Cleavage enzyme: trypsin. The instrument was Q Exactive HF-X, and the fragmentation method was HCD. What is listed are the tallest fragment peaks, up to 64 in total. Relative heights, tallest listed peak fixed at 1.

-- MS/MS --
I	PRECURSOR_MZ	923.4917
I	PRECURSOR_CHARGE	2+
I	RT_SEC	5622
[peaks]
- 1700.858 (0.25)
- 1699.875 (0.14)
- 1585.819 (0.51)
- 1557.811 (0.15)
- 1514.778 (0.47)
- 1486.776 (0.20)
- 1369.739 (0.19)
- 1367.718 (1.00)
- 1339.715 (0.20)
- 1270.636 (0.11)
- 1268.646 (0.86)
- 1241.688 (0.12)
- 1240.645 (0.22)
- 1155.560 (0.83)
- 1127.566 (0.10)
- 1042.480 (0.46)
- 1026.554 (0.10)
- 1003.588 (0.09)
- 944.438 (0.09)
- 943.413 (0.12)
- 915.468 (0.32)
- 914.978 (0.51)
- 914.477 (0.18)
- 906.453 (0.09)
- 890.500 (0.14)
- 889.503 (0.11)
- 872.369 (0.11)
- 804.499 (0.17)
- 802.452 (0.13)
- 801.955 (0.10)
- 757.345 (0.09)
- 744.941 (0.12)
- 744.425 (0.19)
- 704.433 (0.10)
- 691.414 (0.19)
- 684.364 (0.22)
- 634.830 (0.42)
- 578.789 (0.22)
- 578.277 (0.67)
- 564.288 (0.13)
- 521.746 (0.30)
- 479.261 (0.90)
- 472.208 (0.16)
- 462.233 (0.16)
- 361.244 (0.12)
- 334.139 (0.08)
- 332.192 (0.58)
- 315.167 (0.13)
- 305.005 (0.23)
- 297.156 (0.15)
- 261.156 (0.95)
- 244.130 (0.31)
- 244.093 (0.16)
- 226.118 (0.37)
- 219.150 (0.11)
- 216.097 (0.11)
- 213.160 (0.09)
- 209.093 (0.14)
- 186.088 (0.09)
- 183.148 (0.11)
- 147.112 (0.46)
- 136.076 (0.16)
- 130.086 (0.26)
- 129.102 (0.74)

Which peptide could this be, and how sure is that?
NEDELRDAVLLVFANK [secure, 99%]

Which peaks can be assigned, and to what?
147.112 (y1), 261.156 (y2), 332.192 (y3), 479.261 (y4), 691.414 (y6), 804.499 (y7), 744.425 (y13(2+)), 801.955 (y14(2+)), 244.093 (b2), 757.345 (b6), 872.369 (b7), 943.413 (b8), 472.208 (b8(2+)), 1042.480 (b9), 521.746 (b9(2+)), 1155.560 (b10), 578.277 (b10(2+)), 1268.646 (b11), 634.830 (b11(2+)), 1367.718 (b12), 684.364 (b12(2+)), 1514.778 (b13), 1585.819 (b14), 1699.875 (b15), 129.102 (y1-H2O), 130.086 (y1-NH3), 244.130 (y2-NH3), 315.167 (y3-NH3), 462.233 (y4-NH3), 216.097 (a2), 1127.566 (a10), 1240.645 (a11), 1339.715 (a12), 914.477 (p-H2O(2+)), 914.978 (p-NH3(2+)), 186.088 (internal AN), 213.160 (internal VL), 802.452 (y14(2+) M+1)

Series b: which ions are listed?
b2, b6, b7, b8, b9, b10, b11, b12, b13, b14 and b15.

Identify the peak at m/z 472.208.
m/z 472.208 is assigned as b8(2+), that is, the first 8 residues (NEDELRDA), charge 2+.

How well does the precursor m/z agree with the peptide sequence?
We calculate m/z 923.4889, so the error is +3.0 ppm.

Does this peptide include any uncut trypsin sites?
Number missed: 1, directly after R6.